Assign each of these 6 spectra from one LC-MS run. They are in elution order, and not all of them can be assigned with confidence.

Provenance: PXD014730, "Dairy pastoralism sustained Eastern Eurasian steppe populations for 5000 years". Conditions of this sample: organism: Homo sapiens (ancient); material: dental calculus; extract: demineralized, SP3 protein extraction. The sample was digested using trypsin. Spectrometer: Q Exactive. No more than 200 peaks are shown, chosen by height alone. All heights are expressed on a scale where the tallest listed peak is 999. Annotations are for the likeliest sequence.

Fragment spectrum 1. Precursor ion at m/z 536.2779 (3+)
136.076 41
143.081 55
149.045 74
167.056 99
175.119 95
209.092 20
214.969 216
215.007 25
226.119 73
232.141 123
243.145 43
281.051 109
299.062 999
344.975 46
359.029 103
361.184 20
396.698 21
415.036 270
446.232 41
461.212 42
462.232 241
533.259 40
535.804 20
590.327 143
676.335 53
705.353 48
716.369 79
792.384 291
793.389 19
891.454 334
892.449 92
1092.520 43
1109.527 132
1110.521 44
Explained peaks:
  143.08 b2
  175.12 y1
  243.15 a3
  446.23 y4
Candidate sequences:
  AAQLTSEVSTTAAEAR with an M+1 precursor	possible

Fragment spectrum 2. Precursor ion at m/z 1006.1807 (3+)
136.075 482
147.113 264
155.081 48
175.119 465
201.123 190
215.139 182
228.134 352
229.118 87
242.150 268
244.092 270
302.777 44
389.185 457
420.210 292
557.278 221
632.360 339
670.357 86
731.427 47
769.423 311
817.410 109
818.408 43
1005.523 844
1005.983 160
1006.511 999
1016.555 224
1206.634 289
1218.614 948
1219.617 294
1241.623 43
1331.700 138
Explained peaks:
  147.11 y1
  201.12 internal VT
  229.12 internal EV
  242.15 b3
  244.09 internal DQ
  389.19 b4
  420.21 y4
  557.28 b6
  632.36 y6
  670.36 b7
  731.43 y7
  769.42 b8
  1016.56 y10
  1218.61 y12
  1219.62 y12 isotope
  1241.62 b13
  1331.70 y13
Candidate sequences:
  ALGM[Oxidation]PAIVGTGQEVTDQLSDGDIVLVDGTK with an M+1 precursor	probable

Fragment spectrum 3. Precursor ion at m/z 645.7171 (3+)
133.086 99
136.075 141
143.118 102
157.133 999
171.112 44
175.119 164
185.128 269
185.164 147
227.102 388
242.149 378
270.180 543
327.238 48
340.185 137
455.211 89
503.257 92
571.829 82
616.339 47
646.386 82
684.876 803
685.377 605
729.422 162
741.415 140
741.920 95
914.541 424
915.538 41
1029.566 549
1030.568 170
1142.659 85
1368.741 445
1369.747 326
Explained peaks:
  143.12 internal IG-CO
  157.13 a2
  171.11 internal IG
  175.12 y1
  185.13 b2
  227.10 internal PE
  242.15 b3
  270.18 internal GLV
  340.19 internal LPE
  455.21 internal PELN[Deamidated]
  503.26 y5
  571.83 y11++
  616.34 y6
  684.88 y13++
  685.38 y13++ isotope
  729.42 y7
  741.42 y14++
  741.92 y14++ isotope
  914.54 y9
  915.54 y9 isotope
  1029.57 y10
  1030.57 y10 isotope
  1142.66 y11
  1368.74 y13
  1369.75 y13 isotope
Candidate sequences:
  AIGLVLPELN[Deamidated]GKLIGAAQ[Deamidated]R	confident

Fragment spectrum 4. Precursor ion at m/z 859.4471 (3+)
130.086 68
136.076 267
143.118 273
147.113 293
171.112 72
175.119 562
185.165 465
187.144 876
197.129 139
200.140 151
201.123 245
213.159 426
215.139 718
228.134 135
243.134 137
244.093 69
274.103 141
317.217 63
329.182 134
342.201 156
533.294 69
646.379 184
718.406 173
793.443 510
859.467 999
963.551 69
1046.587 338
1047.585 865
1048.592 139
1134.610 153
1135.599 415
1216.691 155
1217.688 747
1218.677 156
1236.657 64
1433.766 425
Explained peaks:
  130.09 y1-NH3
  143.12 internal GL-CO
  147.11 y1
  171.11 internal GL
  187.14 a2
  197.13 b2-H2O
  200.14 internal LN-CO
  201.12 internal LS
  215.14 b2
  228.13 internal LN
  274.10 internal TGN[Deamidated]
  317.22 y3
  329.18 b3
  533.29 y5
  646.38 y6
  793.44 y7
  963.55 y9
  1135.60 y11
  1236.66 y12
  1433.77 y14-NH3
Candidate sequences:
  TLNQPDSQLQLTTGN[Deamidated]GLFLSEGLK with an M+1 precursor	probable

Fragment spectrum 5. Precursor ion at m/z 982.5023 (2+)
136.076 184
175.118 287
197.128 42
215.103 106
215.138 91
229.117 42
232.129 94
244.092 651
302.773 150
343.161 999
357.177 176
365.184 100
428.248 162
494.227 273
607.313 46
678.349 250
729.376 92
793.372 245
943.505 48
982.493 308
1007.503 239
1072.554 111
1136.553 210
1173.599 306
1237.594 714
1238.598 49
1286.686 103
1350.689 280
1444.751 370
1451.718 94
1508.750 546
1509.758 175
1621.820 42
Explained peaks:
  197.13 internal TL-H2O
  215.10 b2
  215.14 internal TL
  244.09 internal N[Deamidated]Q
  343.16 b3
  357.18 internal N[Deamidated]QI
  365.18 y3
  494.23 y4
  607.31 y5
  678.35 y6
  943.51 y9-CH4SO
  982.49 prec++
  1007.50 y9
  1072.55 y10-CH4SO
  1136.55 y10
  1173.60 y11-CH4SO
  1237.59 y11
  1238.60 y11 isotope
  1286.69 y12-CH4SO
  1350.69 y12
  1444.75 y14-CH4SO
  1451.72 y13
  1508.75 y14
  1509.76 y14 isotope
  1621.82 y15
Candidate sequences:
  VN[Deamidated]QIGTLTESLEAIEM[Oxidation]AK	probable

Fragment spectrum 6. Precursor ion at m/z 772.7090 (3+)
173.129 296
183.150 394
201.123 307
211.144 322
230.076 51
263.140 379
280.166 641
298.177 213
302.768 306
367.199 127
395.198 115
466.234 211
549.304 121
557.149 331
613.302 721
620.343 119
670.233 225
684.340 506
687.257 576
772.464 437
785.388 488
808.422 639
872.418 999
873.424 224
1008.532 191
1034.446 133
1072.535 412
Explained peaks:
  173.13 internal LS-CO
  183.15 internal PL-CO
  201.12 internal LS
  211.14 internal PL
  230.08 b2
  280.17 internal LSP-H2O
  298.18 internal LSP
  395.20 y3
  466.23 y4
  549.30 y5-CH4SO
  557.15 b5-NH3
  613.30 y5
  620.34 y6-CH4SO
  670.23 b6-NH3
  684.34 y6
  687.26 b6
  785.39 y7
  808.42 y8-CH4SO
  872.42 y8
  873.42 y8 isotope
  1008.53 y10-CH4SO
  1034.45 b9
  1072.54 y10
Candidate sequences:
  NN[Deamidated]N[Deamidated]DNIFLSPLSISTAFAM[Oxidation]TK	unlikely
  N[Deamidated]NN[Deamidated]DNIFLSPLSISTAFAM[Oxidation]TK	unlikely
  NN[Deamidated]NDN[Deamidated]IFLSPLSISTAFAM[Oxidation]TK	unlikely
  N[Deamidated]N[Deamidated]NDNIFLSPLSISTAFAM[Oxidation]TK	unlikely